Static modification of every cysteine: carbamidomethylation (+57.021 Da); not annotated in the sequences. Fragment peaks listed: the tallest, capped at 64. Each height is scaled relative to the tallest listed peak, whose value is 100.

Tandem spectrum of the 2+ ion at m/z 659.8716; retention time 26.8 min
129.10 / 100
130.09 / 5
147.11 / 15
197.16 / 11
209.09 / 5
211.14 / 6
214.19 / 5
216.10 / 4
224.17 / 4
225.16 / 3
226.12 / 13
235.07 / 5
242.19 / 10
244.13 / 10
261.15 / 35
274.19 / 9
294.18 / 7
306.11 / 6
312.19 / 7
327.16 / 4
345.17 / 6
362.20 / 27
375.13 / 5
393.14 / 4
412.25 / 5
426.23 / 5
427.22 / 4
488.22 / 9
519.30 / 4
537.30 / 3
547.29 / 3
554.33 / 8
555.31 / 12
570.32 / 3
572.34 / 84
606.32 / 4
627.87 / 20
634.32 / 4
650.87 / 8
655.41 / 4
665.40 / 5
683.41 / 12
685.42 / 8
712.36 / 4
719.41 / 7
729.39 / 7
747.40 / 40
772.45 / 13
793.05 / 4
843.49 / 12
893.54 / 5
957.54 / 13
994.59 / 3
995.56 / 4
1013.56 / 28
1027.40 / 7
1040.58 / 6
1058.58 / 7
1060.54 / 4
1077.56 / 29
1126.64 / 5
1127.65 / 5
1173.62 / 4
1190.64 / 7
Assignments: {"y1-H2O": 129.10, "y1-NH3": 130.09, "y1": 147.11, "IP internal": 211.14, "a2": 214.19, "TN internal": 216.10, "b2-H2O": 224.17, "b2-NH3": 225.16, "SM[Oxidation] internal": 235.07, "b2": 242.19, "y2-NH3": 244.13, "y2": 261.15, "SM[Oxidation]A internal": 306.11, "b3-NH3": 312.19, "y3-NH3": 345.17, "y3": 362.20, "SM[Oxidation]AS internal": 393.14, "b4-CH4SO": 412.25, "PLTN internal": 426.23, "a5": 519.30, "b5": 547.29, "y5-H2O": 554.33, "y5-NH3": 555.31, "b6-CH4SO": 570.32, "y5": 572.34, "a6": 606.32, "precursor-CH4SO 2+": 627.87, "b6": 634.32, "precursor-H2O 2+": 650.87, "b7-CH4SO": 683.41, "y6": 685.42, "a7": 719.41, "b7-H2O": 729.39, "b7": 747.40, "y7": 772.45, "y8": 843.49, "b9-CH4SO": 893.54, "b9": 957.54, "b10-CH4SO": 994.59, "y10-CH4SO": 1013.56, "b10-H2O": 1040.58, "b10": 1058.58, "y10": 1077.56, "y11-CH4SO": 1126.64, "y11-CH4SO isotope": 1127.65, "y11": 1190.64}
Top hit: KISM[Oxidation]ASIPLTNK, probability 99%
Explained intensity: 86%
Cleavages seen: 9 of 11
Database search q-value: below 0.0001
From protein: NADH dehydrogenase subunit G (nuoG, A5FKK1)
Protein positions: 328-339
Precursor neutral mass: 1317.729 Da
Order taken from the database: S3-M4, P8-L9

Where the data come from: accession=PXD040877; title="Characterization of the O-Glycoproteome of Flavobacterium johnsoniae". Organism of origin: Flavobacterium johnsoniae UW101. Sample details: strain: UW101; extract: SDS-PAGE gel bands, trypsin digest. Enzymatic digestion was performed using trypsin. Instrument = Orbitrap Fusion Lumos.